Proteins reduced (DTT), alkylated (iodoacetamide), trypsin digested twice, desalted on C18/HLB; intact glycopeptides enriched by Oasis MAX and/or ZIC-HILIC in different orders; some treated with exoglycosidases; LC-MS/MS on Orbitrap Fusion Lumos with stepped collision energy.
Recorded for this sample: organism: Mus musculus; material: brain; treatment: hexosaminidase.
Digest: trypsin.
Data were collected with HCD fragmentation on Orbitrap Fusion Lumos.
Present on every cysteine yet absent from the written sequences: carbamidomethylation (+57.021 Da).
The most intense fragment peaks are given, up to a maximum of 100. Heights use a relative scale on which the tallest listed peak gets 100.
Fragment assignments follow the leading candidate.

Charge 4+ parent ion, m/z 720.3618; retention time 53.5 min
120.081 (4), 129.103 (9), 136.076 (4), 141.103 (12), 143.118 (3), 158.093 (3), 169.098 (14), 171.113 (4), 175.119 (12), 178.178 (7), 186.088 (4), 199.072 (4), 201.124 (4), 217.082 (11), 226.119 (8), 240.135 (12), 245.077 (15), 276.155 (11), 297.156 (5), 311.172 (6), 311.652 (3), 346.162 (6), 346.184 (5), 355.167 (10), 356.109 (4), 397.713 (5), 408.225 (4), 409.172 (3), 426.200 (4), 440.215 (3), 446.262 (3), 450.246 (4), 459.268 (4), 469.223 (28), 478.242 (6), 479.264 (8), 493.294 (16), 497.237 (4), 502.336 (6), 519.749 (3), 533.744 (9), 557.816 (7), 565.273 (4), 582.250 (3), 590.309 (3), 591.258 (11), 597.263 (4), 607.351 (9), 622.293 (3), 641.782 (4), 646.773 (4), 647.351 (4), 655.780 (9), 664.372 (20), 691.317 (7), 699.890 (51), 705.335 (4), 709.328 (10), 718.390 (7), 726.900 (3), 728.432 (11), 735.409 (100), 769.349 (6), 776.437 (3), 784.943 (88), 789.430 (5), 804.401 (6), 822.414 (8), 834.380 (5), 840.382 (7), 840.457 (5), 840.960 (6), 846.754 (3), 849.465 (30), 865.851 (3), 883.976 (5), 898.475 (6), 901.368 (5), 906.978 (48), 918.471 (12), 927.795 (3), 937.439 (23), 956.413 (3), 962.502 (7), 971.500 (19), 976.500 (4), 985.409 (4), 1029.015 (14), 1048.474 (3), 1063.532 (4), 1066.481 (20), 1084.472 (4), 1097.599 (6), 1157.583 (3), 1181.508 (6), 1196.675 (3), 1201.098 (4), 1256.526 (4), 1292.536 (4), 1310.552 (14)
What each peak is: 175.119 -> y1; 822.414 -> y6; 937.439 -> y7; 469.223 -> y7^2; 1066.481 -> y8; 533.744 -> y8^2; 1181.508 -> y9; 591.258 -> y9^2; 565.273 -> y14^3; 849.465 -> b16^2; 906.978 -> b17^2; 971.500 -> b18^2; 1029.015 -> b19^2; 158.093 -> y1-NH3; 1048.474 -> y8-H2O; 582.250 -> y9-H2O^2; 840.457 -> b16-H2O^2; 962.502 -> b18-H2O^2; 171.113 -> a2; 120.081 -> immonium F; 136.076 -> immonium Y; 840.960 -> b16-H2O^2+i
Proposed sequence: TPASQPFVLPM(ox)GVISRN(deam)EDYPRACR
Confidence: about even
Precursor neutral mass: 2877.418 Da